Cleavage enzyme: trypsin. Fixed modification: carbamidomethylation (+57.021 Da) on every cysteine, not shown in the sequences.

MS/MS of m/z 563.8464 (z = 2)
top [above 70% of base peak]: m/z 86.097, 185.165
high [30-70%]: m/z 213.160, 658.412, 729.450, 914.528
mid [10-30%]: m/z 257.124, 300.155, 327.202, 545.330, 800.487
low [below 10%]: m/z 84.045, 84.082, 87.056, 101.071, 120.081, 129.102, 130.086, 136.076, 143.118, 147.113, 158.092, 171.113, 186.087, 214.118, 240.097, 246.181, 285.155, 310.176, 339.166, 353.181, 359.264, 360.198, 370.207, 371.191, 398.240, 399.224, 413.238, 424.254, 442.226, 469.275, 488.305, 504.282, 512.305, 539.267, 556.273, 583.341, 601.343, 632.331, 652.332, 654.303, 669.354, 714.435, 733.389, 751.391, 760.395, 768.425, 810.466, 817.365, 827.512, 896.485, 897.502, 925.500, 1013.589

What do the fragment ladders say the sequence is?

Precursor neutral mass is 1125.678 Da (m/z 563.8464, charge state 2+).

From a start of water plus a proton (19.018), the y ions read from the C-terminal end:
y1 147.113: +128.095 = K
y2 246.181: +99.068 = V
y3 359.264: +113.083 = L/I
y4 488.305: +129.041 = E
y5 545.330: +57.025 = G
y6 658.412: +113.082 = L/I
y7 729.450: +71.038 = A
y8 800.487: +71.037 = A
y9 914.528: +114.041 = N
y10 1013.589: +99.061 = V
Difference between MH+ and the last y ion: 113.10 = L/I

b ladder (N-terminus first), start = proton (1.007):
b2 213.160: +212.153 = a gap that fits L/I + V (order open)
b3 327.202: +114.042 = N
b4 398.240: +71.038 = A
b5 469.275: +71.035 = A
b ion 768.425: +299.150 = a gap that fits L/I + W (order open)
Subtract the last b ion from the whole peptide (MH+, less water): 340.25 = a gap of unknown composition

We match the spectrum to LVNAALGELVK, calculated mass 1125.676 Da. These steps cannot tell L from I.

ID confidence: 99%
Labelled peaks:
  84.045 imm. E-H2O
  84.082 imm. K-NH3
  86.097 imm. L/I
  87.056 imm. N
  129.102 y1-H2O
  130.086 y1-NH3
  143.118 internal LG-CO
  147.113 y1
  158.092 internal NA-CO
  171.113 internal LG
  185.165 a2
  186.087 internal NA
  213.160 b2
  214.118 internal VN
  246.181 y2
  257.124 internal NAA
  285.155 internal VNA
  300.155 internal LGE
  310.176 b3-NH3
  327.202 b3
  359.264 y3
  370.207 internal NAAL
  371.191 internal ALGE
  398.240 b4
  399.224 internal GELV
  413.238 internal LGEL
  469.275 b5
  488.305 y4
  545.330 y5
  658.412 y6
  729.450 y7
  751.391 b8-NH3
  768.425 b8
  800.487 y8
  897.502 y9-NH3
  914.528 y9
  1013.589 y10